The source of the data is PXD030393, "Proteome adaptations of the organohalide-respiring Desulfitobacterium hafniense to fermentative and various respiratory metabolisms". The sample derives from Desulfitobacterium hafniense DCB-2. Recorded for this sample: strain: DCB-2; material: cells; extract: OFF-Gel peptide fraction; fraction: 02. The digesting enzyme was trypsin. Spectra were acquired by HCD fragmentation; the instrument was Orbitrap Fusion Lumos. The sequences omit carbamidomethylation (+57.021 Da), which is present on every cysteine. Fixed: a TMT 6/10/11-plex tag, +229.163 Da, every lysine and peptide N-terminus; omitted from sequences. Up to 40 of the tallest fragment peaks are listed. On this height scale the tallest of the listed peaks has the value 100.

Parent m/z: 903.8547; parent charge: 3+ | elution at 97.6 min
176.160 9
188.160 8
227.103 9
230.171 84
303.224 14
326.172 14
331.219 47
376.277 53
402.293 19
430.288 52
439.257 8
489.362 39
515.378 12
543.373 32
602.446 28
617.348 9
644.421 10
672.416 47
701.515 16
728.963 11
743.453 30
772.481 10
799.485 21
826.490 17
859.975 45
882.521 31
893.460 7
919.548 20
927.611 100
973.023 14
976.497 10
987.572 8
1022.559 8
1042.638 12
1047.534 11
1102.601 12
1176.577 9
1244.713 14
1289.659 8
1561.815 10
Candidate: TVIEAM(+15.99)FESGKDPEVIIK
Confidence in the match: 0.99
Runners-up: nothing close
Modifications: oxidation on M6
Molecular formula: C114[13C]12H208N23[15N]3O36S
Precursor error: +5.3 ppm
Cleavages seen: 13 of 17
Protein: Aspartyl/glutamyl-tRNA(Asn/Gln) amidotransferase subunit B (gatB, B8FP47)
Position in protein: 397-414
Neutral mass: 2708.542 Da
Residues the ladder does not order: M6-E8, G10-K11, P13-E14
Explained peaks: internal PE 227.103 | tag ion 230.171 | a1 303.224 | internal PEV 326.172 | b1 331.219 | y1 376.277 | a2 402.293 | b2 430.288 | internal PEVI 439.257 | y2 489.362 | a3 515.378 | b3 543.373 | y3 602.446 | internal SGKD 617.348 | a4 644.421 | b4 672.416 | y4 701.515 | y9^2 728.963 | b5 743.453 | y10^2 772.481 | b6-64 826.490 | prec-64^3 882.521 | y6 927.611 | y7 1042.638 | b8-64 1102.601